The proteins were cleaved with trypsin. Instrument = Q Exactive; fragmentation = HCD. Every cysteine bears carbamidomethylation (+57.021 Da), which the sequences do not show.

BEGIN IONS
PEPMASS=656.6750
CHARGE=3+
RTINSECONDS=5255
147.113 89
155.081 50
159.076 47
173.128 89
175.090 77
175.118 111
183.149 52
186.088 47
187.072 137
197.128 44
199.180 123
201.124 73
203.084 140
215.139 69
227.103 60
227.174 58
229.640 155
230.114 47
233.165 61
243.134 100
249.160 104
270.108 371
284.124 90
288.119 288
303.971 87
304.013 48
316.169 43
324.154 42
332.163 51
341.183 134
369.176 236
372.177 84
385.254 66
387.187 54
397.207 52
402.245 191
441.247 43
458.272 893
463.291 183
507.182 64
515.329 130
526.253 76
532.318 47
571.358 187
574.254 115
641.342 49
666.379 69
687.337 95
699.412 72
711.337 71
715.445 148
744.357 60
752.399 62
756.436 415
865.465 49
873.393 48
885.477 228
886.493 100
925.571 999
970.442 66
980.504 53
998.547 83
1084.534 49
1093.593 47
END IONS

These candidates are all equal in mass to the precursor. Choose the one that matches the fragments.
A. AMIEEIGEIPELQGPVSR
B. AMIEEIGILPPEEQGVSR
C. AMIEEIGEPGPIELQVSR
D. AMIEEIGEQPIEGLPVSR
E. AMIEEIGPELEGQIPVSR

Choice E (AMIEEIGPELEGQIPVSR).

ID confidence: almost certain
Peaks accounted for: y1 +R (175.118); y4 +PVS (458.272); y4²⁺ (229.640); y5 +I (571.358); y6 +Q (699.412); y7 +G (756.436); y8 +E (885.477); y12²⁺ (641.342); b2 +AM (203.084); b3 +I (316.169); b5 +EE (574.254); b6 +I (687.337); b7 +G (744.357); b9 +PE (970.442); y4-NH3 (441.247); a2 (175.090); int(GPE) (284.124); int(IEE) (372.177); int(EIGP) (397.207); int(PELEG) (526.253)